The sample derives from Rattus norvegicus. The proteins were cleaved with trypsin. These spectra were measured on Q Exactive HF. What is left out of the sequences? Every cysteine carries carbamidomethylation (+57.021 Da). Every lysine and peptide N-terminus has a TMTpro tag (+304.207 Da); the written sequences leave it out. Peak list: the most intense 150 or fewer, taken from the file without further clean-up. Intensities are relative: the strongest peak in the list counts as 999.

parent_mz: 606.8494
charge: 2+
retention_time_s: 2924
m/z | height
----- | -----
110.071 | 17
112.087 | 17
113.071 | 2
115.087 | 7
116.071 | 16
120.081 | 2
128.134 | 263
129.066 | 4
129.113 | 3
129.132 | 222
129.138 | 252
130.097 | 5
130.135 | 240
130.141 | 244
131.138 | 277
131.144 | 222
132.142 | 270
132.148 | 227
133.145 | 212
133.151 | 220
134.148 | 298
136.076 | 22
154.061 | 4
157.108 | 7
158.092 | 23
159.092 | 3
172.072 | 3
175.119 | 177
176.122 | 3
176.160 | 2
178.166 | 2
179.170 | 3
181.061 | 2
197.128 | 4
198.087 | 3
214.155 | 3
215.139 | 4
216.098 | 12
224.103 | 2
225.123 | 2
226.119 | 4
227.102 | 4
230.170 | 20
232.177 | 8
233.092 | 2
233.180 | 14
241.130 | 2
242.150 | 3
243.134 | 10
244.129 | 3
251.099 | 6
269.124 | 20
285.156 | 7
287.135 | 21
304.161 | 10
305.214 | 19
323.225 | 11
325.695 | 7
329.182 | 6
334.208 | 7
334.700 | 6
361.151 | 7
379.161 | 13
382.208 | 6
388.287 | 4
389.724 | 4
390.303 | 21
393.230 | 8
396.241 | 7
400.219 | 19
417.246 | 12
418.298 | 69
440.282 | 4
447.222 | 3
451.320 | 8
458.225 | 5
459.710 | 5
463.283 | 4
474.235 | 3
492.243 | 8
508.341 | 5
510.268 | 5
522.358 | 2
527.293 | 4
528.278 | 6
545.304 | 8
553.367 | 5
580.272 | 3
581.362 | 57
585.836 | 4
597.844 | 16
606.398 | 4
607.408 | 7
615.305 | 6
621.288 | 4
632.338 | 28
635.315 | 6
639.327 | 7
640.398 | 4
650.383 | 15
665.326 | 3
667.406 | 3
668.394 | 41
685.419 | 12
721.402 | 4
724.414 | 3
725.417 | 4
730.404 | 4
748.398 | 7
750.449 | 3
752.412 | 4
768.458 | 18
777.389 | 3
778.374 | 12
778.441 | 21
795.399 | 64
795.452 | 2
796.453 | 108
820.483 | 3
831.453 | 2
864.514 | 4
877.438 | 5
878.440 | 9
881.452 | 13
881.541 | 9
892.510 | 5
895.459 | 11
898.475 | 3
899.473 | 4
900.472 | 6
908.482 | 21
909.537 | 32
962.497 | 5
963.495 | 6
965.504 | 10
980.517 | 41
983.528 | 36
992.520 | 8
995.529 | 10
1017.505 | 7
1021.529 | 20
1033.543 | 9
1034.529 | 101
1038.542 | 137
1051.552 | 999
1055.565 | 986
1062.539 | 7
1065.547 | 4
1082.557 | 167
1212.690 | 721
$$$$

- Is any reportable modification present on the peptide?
  Nope.

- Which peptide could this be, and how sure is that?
  LYSQLER (confidence 99%)

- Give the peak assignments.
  {"175.119": "y1", "304.161": "y2", "417.246": "y3", "545.304": "y4", "632.338": "y5", "795.399": "y6", "418.298": "b1", "581.362": "b2", "668.394": "b3", "796.453": "b4", "909.537": "b5", "157.108": "y1-H2O", "158.092": "y1-NH3", "287.135": "y2-NH3", "400.219": "y3-NH3", "527.293": "y4-H2O", "528.278": "y4-NH3", "615.305": "y5-NH3", "777.389": "y6-H2O", "778.374": "y6-NH3", "650.383": "b3-H2O", "778.441": "b4-H2O", "892.510": "b5-NH3", "390.303": "a1", "553.367": "a2", "640.398": "a3", "768.458": "a4", "881.541": "a5", "597.844": "parent-H2O^2", "1212.690": "parent", "112.087": "immonium R-NH3", "129.113": "immonium R", "136.076": "immonium Y", "305.214": "whole tag", "128.134": "reporter", "129.132": "reporter", "129.138": "reporter", "130.135": "reporter", "130.141": "reporter", "131.138": "reporter", "131.144": "reporter", "132.142": "reporter", "132.148": "reporter", "133.145": "reporter", "133.151": "reporter", "134.148": "reporter", "176.122": "y1+i"}